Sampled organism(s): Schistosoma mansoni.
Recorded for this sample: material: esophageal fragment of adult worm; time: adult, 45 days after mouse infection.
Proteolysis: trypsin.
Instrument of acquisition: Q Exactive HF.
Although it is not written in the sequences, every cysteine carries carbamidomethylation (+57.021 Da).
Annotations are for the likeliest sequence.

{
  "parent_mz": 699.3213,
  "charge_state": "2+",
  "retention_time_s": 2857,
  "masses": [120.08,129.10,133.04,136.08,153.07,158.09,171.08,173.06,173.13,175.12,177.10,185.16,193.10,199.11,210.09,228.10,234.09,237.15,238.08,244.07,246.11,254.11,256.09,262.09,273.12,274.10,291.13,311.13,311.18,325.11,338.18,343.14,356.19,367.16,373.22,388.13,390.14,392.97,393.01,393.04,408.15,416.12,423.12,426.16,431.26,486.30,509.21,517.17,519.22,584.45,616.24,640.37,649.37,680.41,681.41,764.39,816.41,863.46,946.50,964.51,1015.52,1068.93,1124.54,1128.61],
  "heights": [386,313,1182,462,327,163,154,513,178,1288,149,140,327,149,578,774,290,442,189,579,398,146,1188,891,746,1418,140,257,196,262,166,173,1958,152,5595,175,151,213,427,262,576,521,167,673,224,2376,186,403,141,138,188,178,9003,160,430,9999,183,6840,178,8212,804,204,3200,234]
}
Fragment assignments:
imm(C(cam)) 133.04
imm(Y) 136.08
y1-NH3 158.09
b2 173.06
y1 175.12
internal PT 199.11
internal TC-CO 234.09
internal TC-H2O 244.07
a3 246.11
b3-H2O 256.09
internal TC 262.09
b3 274.10
y3-NH3 356.19
y3 373.22
b4-H2O 416.12
y4 486.30
b5-H2O 517.17
b6-H2O 616.24
y5 649.37
y6 764.39
y7 863.46
y8-H2O 946.50
y8 964.51
y9 1124.54
Proposed peptide: DGTCTVDYLPTR
Confidence: very strong
PTMs: only the fixed ones; Monoisotopic mass: 1396.6293 Da; Precursor mass error: -0.9 ppm; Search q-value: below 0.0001; Order not fixed by the main ion series: D1-G2, P10-T11